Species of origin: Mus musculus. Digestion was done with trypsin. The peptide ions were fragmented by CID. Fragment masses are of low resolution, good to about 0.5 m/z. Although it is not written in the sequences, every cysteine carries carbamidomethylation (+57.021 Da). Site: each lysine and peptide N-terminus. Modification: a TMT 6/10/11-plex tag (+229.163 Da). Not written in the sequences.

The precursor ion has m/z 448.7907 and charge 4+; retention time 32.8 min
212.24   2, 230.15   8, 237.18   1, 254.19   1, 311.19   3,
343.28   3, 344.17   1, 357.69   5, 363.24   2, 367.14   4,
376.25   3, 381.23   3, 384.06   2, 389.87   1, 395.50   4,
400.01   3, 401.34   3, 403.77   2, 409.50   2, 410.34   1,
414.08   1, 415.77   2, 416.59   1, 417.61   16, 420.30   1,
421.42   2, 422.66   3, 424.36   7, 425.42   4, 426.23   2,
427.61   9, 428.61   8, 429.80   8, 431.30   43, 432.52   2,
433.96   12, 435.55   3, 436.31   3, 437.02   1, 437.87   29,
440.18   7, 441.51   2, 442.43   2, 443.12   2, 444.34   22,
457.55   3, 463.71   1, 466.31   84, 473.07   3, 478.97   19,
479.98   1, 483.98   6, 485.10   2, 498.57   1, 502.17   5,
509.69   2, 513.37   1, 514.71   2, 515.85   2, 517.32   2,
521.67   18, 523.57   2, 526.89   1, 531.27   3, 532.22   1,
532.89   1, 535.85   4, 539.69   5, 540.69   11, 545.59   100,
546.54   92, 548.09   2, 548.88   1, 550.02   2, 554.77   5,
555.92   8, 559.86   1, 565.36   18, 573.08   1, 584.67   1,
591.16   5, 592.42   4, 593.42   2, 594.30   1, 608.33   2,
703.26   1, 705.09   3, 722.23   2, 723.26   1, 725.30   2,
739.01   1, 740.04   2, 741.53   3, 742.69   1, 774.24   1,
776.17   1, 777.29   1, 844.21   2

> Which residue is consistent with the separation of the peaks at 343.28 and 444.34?
A gap of 101.06 fits threonine (T), residue mass 101.05.

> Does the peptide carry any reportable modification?
None to report.

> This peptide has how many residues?
It has 9 residues.

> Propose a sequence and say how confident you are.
{"ITFNRPTKK": "99%"}

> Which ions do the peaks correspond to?
376.25: y1, 466.31: y4++, 343.28: b1, 444.34: b2, 431.30: b5++, 521.67: b7-H2O++ or b7-NH3++

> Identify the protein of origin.
Enoyl-CoA delta isomerase 3, peroxisomal (Eci3, Q78JN3), residues 75 to 83 (other genes whose proteins hold it: 1).

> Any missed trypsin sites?
Uncut after K8; total 1.

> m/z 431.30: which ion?
Assignment for m/z 431.30: b5++, i.e. the first 5 residues (ITFNR), charge 2+.